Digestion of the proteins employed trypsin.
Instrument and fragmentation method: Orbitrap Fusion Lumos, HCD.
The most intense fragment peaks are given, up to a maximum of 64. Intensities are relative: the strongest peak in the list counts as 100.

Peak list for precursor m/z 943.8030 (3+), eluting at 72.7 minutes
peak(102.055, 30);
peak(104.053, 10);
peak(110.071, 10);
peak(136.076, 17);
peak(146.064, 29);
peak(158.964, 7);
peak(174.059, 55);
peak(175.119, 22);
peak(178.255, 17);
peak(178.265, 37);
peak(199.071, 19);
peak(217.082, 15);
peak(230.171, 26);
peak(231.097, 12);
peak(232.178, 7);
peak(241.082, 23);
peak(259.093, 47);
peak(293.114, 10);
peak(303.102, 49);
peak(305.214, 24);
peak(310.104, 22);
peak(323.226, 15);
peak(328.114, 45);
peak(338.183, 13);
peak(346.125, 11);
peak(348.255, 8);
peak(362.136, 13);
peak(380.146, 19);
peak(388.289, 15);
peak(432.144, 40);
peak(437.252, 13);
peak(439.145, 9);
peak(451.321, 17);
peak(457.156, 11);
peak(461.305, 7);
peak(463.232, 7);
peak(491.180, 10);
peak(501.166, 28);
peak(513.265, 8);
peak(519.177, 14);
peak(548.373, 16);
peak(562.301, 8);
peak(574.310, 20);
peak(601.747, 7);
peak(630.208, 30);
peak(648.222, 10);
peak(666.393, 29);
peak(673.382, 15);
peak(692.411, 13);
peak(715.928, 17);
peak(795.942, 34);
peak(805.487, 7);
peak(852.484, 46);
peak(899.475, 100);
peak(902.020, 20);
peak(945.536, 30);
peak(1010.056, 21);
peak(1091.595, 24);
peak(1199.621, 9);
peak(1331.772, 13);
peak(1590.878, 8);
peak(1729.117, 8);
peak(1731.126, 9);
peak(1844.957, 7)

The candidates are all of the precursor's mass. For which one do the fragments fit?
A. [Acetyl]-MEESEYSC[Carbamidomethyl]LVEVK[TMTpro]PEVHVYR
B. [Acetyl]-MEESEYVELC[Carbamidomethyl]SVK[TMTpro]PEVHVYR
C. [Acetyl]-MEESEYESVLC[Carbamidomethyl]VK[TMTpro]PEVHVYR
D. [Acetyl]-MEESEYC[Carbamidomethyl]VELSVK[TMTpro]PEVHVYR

Best fit: C
Matched b and y ion counts: 17 for A, 17 for B, 22 for C and 17 for D.

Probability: 99%
Assigned peaks: {"imm. E": 102.055, "imm. M": 104.053, "imm. H": 110.071, "imm. Y": 136.076, "a1": 146.064, "b1": 174.059, "y1": 175.119, "int ES-H2O": 199.071, "int ES": 217.082, "int EE-CO": 231.097, "int EE-H2O": 241.082, "int EE": 259.093, "int EY": 293.114, "b2": 303.102, "intact tag": 305.214, "int EES-H2O": 328.114, "y2": 338.183, "int EES": 346.125, "int SEY-H2O": 362.136, "int SEY": 380.146, "b3": 432.144, "y3": 437.252, "int PEVH": 463.232, "a4": 491.180, "b4-H2O": 501.166, "b4": 519.177, "int PEVHV": 562.301, "y4": 574.310, "b5-H2O": 630.208, "b5": 648.222, "y8²⁺": 666.393, "y5": 673.382, "int C[Carbamidomethyl]VK[TMTpro]": 692.411, "y9²⁺": 715.928, "y10²⁺": 795.942, "y11²⁺": 852.484, "y7": 899.475, "y12²⁺": 902.020, "y13²⁺": 945.536, "y14²⁺": 1010.056, "y15²⁺": 1091.595, "y17²⁺": 1199.621, "y8": 1331.772, "y10": 1590.878}